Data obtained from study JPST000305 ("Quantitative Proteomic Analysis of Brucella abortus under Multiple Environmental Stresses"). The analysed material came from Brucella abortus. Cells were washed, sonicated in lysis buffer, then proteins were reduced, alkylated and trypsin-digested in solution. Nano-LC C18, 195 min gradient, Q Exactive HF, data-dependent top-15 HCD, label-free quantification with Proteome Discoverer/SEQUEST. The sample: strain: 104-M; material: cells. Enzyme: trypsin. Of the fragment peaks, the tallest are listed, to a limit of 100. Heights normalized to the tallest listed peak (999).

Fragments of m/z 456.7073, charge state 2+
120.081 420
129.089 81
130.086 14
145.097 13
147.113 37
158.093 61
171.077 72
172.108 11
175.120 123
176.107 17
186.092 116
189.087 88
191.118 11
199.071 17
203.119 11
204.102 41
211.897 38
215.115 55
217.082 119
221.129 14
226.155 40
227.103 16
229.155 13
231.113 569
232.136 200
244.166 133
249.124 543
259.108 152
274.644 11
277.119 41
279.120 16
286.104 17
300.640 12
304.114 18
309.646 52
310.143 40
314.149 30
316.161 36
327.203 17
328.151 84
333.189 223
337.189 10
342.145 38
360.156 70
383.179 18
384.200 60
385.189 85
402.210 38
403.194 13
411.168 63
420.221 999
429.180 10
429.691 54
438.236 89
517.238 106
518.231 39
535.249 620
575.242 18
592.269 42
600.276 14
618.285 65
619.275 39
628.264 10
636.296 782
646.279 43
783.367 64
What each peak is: y1 +R (175.12); y3 +TG (333.19); y4 +S (420.22); y5 +D (535.25); y6 +T (636.30); y7 +F (783.37); b2 +EF (277.12); y1-17 (158.09); y2-17 (215.12); y3-17 (316.16); y4-18 (402.21); y4-17 (403.19); y5-18 (517.24); y6-18 (618.29); y6-17 (619.28); y6-18^2+ (309.65); y7-18^2+ (383.18); b2-18 (259.11); b3-18 (360.16); a2 (249.12); int. ST-18 (171.08); int. ST (189.09); int. TD-18 (199.07); int. TD (217.08); int. TDS-18 (286.10); int. TDS (304.11); immonium F (120.08)
First choice: EFTDSTGR
Probability correct: 99%
Modifications: none; Theoretical neutral mass: 911.3985 Da; Error: +1.7 ppm; Share of listed intensity explained: 69%; Bond coverage: 6 of 7; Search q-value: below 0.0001; Source protein: NYN domain-containing protein (BruAb1_0666, Q57E93); Location: 82-89; Neutral mass: 911.400 Da; Order not shown by the fragments: T6-G7